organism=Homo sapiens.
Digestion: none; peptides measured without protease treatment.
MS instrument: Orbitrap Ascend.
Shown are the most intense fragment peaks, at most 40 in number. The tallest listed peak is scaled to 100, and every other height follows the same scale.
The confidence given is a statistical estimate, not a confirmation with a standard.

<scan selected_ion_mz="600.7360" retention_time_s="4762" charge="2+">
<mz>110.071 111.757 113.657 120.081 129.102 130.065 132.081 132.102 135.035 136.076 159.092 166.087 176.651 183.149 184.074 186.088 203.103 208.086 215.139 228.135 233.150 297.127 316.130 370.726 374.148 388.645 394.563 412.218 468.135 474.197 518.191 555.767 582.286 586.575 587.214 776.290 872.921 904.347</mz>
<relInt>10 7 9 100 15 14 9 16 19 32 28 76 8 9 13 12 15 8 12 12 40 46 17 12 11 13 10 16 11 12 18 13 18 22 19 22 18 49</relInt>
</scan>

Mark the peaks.
* 166.087 = y1 +F
* 297.127 = y2 +M
* 316.130 = b2 +WE
* 518.191 = b4 +DS
* 776.290 = b7 +SNG
* 904.347 = b8 +Q
* 587.214 = b5-H2O
* 186.088 = internal-GQ
* 120.081 = immonium F
* 159.092 = immonium W

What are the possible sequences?
WEDSSNGQMF
Reliability: 0.99

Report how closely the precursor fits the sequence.
Theoretical m/z 600.7349; mass error +1.8 ppm.

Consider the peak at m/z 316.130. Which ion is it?
The peak at m/z 316.130 belongs to b2, i.e. the first 2 residues (WE), charge 1+.

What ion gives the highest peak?
m/z 120.081 = immonium F; the immonium ion of phenylalanine.